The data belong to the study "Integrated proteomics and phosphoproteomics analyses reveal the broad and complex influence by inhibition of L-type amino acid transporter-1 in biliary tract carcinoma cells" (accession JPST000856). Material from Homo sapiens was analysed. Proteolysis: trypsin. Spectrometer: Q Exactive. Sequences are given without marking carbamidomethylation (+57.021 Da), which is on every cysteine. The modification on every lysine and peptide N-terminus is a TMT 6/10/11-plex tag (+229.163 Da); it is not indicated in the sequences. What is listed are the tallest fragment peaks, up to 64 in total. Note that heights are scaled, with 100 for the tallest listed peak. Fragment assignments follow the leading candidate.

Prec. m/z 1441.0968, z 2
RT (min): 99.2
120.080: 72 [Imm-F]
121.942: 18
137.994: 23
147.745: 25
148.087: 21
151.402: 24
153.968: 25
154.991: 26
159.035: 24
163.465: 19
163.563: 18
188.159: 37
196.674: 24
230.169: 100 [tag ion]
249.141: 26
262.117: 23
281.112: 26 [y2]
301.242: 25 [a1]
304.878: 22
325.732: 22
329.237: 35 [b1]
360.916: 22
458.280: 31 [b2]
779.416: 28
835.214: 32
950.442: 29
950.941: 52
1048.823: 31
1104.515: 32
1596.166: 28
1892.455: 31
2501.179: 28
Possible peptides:
* VEAKEES(+79.97)EES(+79.97)DEDMGFGLFD	weak
Precursor neutral mass: 2880.179 Da